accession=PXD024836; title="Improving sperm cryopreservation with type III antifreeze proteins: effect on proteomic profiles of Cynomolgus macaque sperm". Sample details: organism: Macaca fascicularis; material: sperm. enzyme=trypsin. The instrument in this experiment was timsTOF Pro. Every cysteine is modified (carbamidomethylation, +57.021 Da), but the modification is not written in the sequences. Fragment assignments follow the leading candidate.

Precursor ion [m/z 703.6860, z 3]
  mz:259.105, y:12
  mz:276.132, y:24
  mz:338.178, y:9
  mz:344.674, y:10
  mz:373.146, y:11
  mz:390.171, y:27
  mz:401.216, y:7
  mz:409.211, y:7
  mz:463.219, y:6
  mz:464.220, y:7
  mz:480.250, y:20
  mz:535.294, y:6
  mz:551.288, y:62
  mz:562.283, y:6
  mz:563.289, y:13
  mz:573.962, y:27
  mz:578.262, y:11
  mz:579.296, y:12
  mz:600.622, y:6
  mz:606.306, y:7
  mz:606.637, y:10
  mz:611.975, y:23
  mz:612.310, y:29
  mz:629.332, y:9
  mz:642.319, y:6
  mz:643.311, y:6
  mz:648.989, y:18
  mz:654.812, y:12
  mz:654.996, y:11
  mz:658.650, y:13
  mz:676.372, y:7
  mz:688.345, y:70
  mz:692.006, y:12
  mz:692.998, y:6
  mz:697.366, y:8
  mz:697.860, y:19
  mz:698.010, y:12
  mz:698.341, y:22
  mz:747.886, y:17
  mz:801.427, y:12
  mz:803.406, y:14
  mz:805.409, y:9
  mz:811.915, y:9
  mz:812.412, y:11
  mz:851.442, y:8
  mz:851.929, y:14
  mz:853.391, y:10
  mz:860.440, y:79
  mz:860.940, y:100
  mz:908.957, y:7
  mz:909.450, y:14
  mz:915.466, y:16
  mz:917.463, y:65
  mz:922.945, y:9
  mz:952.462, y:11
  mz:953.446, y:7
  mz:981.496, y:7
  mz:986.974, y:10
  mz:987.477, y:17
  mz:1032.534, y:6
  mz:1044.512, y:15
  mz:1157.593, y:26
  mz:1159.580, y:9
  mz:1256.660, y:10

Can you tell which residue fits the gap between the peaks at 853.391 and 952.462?
The interval measures 99.071 and matches valine (V), residue mass 99.068.

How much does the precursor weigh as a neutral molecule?
Neutral mass: 2108.036 Da; formula: (m/z − 1.00728) × 3.

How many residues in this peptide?
Residue count: 18.

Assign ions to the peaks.
y2 338.18
y3 409.21
y4 480.25
y5 551.29
y6 688.35
y6^2 344.67
y7 801.43
y7^2 401.22
y8 915.47
y9 1044.51
y10 1157.59
y10^2 579.30
y11 1256.66
y12^2 697.37
y13^2 747.89
y14^2 811.92
y15^2 860.44
y15^3 573.96
y16^2 917.46
y16^3 611.98
y17^2 981.50
b2 276.13
b3 390.17
b7 853.39
b8 952.46
b11^2 654.81
y4-NH3 463.22
y14-NH3^2 803.41
y15-H2O^2 851.44
y15-NH3^2 851.93
y16-NH3^2 908.96
b2-NH3 259.11
b3-NH3 373.15
precursor-NH3^3 698.01
internal PQTH 464.22
internal PQTHV 563.29
internal PQTHVI 676.37
y16^3 M+1 612.31
precursor-NH3^3 M+1 698.34
y14^2 M+1 812.41
y15^2 M+1 860.94

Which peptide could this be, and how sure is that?
FQNPQTHVIENLHAAAYR
Conf.: high